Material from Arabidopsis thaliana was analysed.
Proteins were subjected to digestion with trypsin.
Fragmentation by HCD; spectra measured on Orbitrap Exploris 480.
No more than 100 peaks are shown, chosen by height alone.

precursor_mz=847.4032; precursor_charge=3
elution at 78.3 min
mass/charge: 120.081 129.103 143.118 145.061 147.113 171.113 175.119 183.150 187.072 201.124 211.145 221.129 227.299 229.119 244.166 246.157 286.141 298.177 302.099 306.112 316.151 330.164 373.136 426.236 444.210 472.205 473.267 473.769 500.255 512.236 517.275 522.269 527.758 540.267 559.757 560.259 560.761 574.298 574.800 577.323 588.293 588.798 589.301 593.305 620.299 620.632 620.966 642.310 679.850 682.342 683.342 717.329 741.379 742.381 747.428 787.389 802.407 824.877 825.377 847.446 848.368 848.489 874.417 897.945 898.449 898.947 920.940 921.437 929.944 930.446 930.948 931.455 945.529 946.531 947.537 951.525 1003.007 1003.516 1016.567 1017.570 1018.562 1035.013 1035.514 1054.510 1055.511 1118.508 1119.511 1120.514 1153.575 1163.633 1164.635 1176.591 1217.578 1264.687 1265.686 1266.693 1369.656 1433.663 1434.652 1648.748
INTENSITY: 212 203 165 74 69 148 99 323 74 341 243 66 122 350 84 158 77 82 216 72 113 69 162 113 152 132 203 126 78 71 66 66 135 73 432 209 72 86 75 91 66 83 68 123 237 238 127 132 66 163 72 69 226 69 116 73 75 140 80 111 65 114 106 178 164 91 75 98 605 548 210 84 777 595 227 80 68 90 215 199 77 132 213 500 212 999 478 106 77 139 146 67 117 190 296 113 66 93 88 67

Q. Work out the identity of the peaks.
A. 175.12: y1 +R, 246.16: y2 +A, 522.27: y4 +FE, 593.31: y5 +A, 787.39: y7 +GH, 874.42: y8 +S, 1118.51: y10 +PM(ox), 559.76: y10 2+, 1217.58: y11 +V, 1433.66: y13 +SE, 717.33: y13 2+, 1648.75: y15 +SQ, 824.88: y15 2+, 929.94: y17 2+ +PL, 1035.01: y19 2+ +PL, 171.11: b2 +VA, 286.14: b3 +N(deam), 472.21: b5 +GE, 682.34: b7 +PL, 1054.51: y10-CH4SO, 527.76: y10-CH4SO 2+, 1153.58: y11-CH4SO, 1369.66: y13-CH4SO, 897.95: y17-CH4SO 2+, 920.94: y17-H2O 2+, 921.44: y17-NH3 2+, 1003.01: y19-CH4SO 2+, 1176.59: b12-H2O, 143.12: a2, 444.21: a5, 298.18: int PLS, 302.10: int N(deam)GE, 316.15: int SEV, 373.14: int AN(deam)GE, 426.24: int PLSQ, 642.31: int PLSQSE, 120.08: immonium F, 560.26: y10 2+ iso1, 560.76: y10 2+ iso2, 683.34: b7 iso1, 825.38: y15 2+ iso1, 898.45: y17-CH4SO 2+ iso1, 898.95: y17-CH4SO 2+ iso2, 930.45: y17 2+ iso1, 930.95: y17 2+ iso2, 931.46: y17 2+ iso3, 1003.52: y19-CH4SO 2+ iso1, 1035.51: y19 2+ iso1, 1055.51: y10-CH4SO iso1, 1119.51: y10 iso1, 1120.51: y10 iso2

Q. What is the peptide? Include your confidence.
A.
1. VAN(deam)GEPLPLSQSEVPM(ox)SGHAFEAR	85%

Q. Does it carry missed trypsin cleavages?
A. No site was missed.

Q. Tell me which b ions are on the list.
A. b2, b3, b5 and b7.

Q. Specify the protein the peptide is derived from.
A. Methylcrotonoyl-CoA carboxylase subunit alpha, mitochondrial (MCCA, Q42523), residues 352 to 375; the same sequence is also encoded elsewhere (other genes: 2).

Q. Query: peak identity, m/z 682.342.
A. The signal at m/z 682.342 is annotated b7: the first 7 residues (VANGEPL), charge 1+.